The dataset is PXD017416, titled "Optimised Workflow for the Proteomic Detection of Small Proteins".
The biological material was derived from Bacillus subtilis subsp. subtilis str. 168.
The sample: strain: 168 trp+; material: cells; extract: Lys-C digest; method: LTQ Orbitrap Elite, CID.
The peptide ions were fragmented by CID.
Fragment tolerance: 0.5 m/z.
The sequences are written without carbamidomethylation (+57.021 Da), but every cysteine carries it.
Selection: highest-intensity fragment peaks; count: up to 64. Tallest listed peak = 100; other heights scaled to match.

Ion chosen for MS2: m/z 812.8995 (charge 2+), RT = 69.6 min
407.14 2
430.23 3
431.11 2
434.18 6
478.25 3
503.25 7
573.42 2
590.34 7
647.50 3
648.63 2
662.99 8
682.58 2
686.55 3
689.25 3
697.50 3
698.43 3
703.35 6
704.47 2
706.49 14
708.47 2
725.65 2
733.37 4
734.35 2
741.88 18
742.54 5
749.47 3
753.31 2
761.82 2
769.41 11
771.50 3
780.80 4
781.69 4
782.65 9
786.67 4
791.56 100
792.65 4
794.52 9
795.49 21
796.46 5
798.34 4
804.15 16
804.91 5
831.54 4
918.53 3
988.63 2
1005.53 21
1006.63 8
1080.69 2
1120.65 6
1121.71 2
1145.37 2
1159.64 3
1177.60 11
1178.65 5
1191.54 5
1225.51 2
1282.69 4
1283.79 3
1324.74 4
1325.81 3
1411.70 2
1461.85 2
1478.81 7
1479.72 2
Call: [Carbamyl]-VASFGDSSQLRTGEK (confidence 0.90)
Modifications: carbamylation on the N-terminus
Molecular formula: C67H109N21O26
Mass error: -0.5 ppm
Cleavages seen: 12 of 14
From protein: Serine protease Do-like HtrB (htrB, Q9R9I1)
Organism: Bacillus subtilis
Order taken from the database: T12-E14
Peak assignments:
b4-H2O	430.23
y4	434.18
y9++	503.25
y5	590.34
y12++	662.99
b7-H2O	689.25
y6	703.35
y6 isotope	704.47
y13++	706.49
y14++	741.88
b8	794.52
prec-H2O++	804.15
y7	831.54
y8	918.53
y9	1005.53
y9 isotope	1006.63
y10	1120.65
y10 isotope	1121.71
y11-H2O	1159.64
y11	1177.60
y11 isotope	1178.65
b11	1191.54
y12	1324.74
y12 isotope	1325.81
y13	1411.70
b14	1478.81
b14 isotope	1479.72